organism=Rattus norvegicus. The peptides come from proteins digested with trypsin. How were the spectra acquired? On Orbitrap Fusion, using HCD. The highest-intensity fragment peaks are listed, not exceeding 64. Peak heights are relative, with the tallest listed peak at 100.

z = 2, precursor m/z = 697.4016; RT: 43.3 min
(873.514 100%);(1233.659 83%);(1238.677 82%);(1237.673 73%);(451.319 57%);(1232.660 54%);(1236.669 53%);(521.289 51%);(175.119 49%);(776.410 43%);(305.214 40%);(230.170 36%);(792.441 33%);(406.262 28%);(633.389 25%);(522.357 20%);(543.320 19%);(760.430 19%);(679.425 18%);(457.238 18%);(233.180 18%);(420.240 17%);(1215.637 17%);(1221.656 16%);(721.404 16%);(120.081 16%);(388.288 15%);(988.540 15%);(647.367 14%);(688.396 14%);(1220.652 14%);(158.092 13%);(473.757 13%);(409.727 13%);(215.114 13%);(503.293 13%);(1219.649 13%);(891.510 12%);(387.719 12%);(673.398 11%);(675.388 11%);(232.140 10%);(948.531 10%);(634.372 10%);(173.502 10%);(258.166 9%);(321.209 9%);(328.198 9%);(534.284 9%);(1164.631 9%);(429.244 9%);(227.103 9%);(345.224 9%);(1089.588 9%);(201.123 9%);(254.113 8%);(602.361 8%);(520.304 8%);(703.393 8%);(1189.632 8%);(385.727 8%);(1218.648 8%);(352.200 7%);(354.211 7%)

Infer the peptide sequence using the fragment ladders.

Precursor m/z 697.4016 at 2+ works out to 1392.789 Da neutral mass.

Take water plus a proton (19.018) as the start and read the y series from the C-terminus:
y1 175.119: +156.101 = R
y2 232.140: +57.021 = G
y3 345.224: +113.084 = L/I
y5 503.293: +158.069 = a gap, perhaps A + S, or G + T
y6 602.361: +99.068 = V
y7 673.398: +71.037 = A
y8 760.430: +87.032 = S
y9 873.514: +113.084 = L/I
y10 988.540: +115.026 = D
From the final y ion to the full peptide (MH+): 405.26 = T with the terminal +304.21

b ladder from the N-terminus, baseline proton = 1.007:
b1 406.262: +405.255 = T with the terminal +304.21
b2 521.289: +115.027 = D
b3 634.372: +113.083 = L/I
b4 721.404: +87.032 = S
b5 792.441: +71.037 = A
b6 891.510: +99.069 = V
b7 948.531: +57.021 = G

Between the cleavages of b 948.531 and y 345.224, by the precursor mass: 101.05 = T

Peptide: (+304.21)-TDISAVGTIGR | calculated mass: 1392.790 Da. Note that the steps do not separate L from I.

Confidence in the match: confident
What each peak is: 158.09 = y1-NH3, 175.12 = y1, 215.11 = y2-NH3, 232.14 = y2, 305.21 = intact tag, 328.20 = y3-NH3, 345.22 = y3, 406.26 = b1, 429.24 = y4-NH3, 503.29 = y5, 521.29 = b2, 602.36 = y6, 634.37 = b3, 673.40 = y7, 688.40 = precursor-H2O 2+, 703.39 = b4-H2O, 721.40 = b4, 760.43 = y8, 792.44 = b5, 873.51 = y9, 891.51 = b6, 948.53 = b7, 988.54 = y10